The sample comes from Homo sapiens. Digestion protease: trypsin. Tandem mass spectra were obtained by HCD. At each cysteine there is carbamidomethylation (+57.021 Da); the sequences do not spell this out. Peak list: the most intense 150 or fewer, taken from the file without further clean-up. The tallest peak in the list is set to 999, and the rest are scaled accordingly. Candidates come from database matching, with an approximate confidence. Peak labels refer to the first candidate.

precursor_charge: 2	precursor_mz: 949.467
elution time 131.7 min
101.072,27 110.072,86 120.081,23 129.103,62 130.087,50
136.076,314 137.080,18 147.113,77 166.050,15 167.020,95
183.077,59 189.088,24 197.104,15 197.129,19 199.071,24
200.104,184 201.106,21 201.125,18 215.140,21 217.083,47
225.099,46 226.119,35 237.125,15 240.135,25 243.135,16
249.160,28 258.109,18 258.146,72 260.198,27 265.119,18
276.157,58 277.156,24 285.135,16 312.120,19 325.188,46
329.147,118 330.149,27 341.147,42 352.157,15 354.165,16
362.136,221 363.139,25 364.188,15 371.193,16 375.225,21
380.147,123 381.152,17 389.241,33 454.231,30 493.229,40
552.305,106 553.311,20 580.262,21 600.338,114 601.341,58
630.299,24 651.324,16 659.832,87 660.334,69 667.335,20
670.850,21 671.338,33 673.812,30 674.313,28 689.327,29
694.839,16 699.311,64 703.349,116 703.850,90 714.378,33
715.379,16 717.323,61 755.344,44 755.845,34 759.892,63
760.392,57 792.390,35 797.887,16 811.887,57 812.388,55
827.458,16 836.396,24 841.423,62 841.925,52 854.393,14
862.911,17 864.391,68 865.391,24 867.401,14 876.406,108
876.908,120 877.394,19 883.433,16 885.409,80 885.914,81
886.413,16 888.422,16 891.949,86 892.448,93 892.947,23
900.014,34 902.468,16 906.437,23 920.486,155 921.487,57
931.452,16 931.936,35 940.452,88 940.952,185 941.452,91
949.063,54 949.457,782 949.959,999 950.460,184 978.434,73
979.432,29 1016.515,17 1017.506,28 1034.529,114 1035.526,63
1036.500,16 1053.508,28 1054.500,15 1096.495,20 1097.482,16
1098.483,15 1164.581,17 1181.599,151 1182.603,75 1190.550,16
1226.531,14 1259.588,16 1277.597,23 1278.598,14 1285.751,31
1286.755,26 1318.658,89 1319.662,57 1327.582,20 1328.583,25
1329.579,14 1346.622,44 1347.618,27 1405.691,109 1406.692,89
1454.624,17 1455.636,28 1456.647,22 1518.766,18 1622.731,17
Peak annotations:
| m/z | ion |
|---|---|
| 147.113 | y1 |
| 276.157 | y2 |
| 389.241 | y3 |
| 552.305 | y4 |
| 667.335 | y5 |
| 920.486 | y7 |
| 1034.529 | y8 |
| 1181.599 | y9 |
| 1318.658 | y10 |
| 659.832 | y10++ |
| 1405.691 | y11 |
| 703.349 | y11++ |
| 1518.766 | y12 |
| 759.892 | y12++ |
| 841.423 | y13++ |
| 891.949 | y14++ |
| 217.083 | b2 |
| 380.147 | b3 |
| 493.229 | b4 |
| 580.262 | b5 |
| 717.323 | b6 |
| 864.391 | b7 |
| 978.434 | b8 |
| 1346.622 | b11 |
| 673.812 | b11++ |
| 755.344 | b12++ |
| 811.887 | b13++ |
| 876.406 | b14++ |
| 129.103 | y1-H2O |
| 130.087 | y1-NH3 |
| 258.146 | y2-H2O |
| 902.468 | y7-H2O |
| 1016.515 | y8-H2O |
| 1017.506 | y8-NH3 |
| 1164.581 | y9-NH3 |
| 651.324 | y10-NH3++ |
| 694.839 | y11-NH3++ |
| 883.433 | y14-NH3++ |
| 199.071 | b2-H2O |
| 362.136 | b3-H2O |
| 699.311 | b6-H2O |
| 867.401 | b14-H2O++ |
| 189.088 | a2 |
| 689.327 | a6 |
| 836.396 | a7 |
| 940.452 | parent-H2O++ |
| 940.952 | parent-NH3++ |
| 949.457 | parent++ |
| 197.104 | int. SH-CO |
| 201.125 | int. LS |
| 215.140 | int. LE-CO |
| 225.099 | int. SH |
| 237.125 | int. TY-CO |
| 243.135 | int. LE |
| 249.160 | int. YL-CO |
| 265.119 | int. TY |
| 277.156 | int. YL |
| 285.135 | int. HF |
| 364.188 | int. YLS |
| 110.072 | H immonium |
| 120.081 | F immonium |
| 136.076 | Y immonium |
| 137.080 | Y immonium iso1 |
| 363.139 | b3-H2O iso1 |
| 381.152 | b3 iso1 |
| 553.311 | y4 iso1 |
| 660.334 | y10++ iso1 |
| 674.313 | b11++ iso1 |
| 703.850 | y11++ iso1 |
| 755.845 | b12++ iso1 |
| 760.392 | y12++ iso1 |
| 812.388 | b13++ iso1 |
| 841.925 | y13++ iso1 |
| 865.391 | b7 iso1 |
| 876.908 | b14++ iso1 |
| 892.448 | y14++ iso1 |
| 892.947 | y14++ iso2 |
| 921.487 | y7 iso1 |
| 941.452 | parent-NH3++ iso1 |
| 949.959 | parent++ iso1 |
| 950.460 | parent++ iso2 |
| 979.432 | b8 iso1 |
| 1035.526 | y8 iso1 |
| 1182.603 | y9 iso1 |
| 1319.662 | y10 iso1 |
| 1347.618 | b11 iso1 |
| 1406.692 | y11 iso1 |
Proposed peptides:
1. DTYLSHFNPRDYLEK - 99%
Modifications: none
Theoretical neutral mass: 1896.9006 Da
Matched intensity: 77%
Backbone bonds with an ion: 13 of 14
Protein match: Nicotinamide N-methyltransferase (NNMT, P40261)
Residues: 9-23
Organism: Homo sapiens
Measured neutral mass: 1896.919 Da